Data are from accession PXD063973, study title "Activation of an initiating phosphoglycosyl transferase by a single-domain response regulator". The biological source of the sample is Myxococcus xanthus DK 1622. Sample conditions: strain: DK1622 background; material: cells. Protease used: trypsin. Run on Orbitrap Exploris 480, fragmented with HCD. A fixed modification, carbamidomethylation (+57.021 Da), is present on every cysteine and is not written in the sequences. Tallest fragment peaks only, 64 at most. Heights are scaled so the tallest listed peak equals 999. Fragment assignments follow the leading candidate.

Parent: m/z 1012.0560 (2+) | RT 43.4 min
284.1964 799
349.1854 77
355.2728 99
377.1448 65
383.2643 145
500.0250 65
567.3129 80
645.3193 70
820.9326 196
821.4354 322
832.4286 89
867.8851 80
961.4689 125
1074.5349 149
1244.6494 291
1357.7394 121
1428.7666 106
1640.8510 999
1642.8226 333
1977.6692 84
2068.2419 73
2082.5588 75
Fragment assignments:
832.4286 → y8
961.4689 → y9 +E
1074.5349 → y10 +L
1244.6494 → y12 +GI
1357.7394 → y13 +L
1428.7666 → y14 +A
1640.8510 → y16 +PD
820.9326 → y16^2
284.1964 → b3 +AVL
383.2643 → b4 +V
355.2728 → a4
567.3129 → int PDALGI
821.4354 → y16^2 13C
Rank 1: AVLVPDALGILESVEIGRGD, probability 0.90
Calculated mass: 2022.0997 Da | Precursor error: -1.1 ppm | Intensity explained: 79% | Bond coverage: 8 of 19 | Source protein: Cyclic nucleotide-binding domain protein (MXAN_6248, Q1CYZ6) | Location: 450-469 | Protein's organism: Myxococcus xanthus | Measured neutral mass: 2022.097 Da | Cleavage: one end was not made by the enzyme | Residues the ladder does not order: A1-L3, P5-D6, G9-I10, S13-D20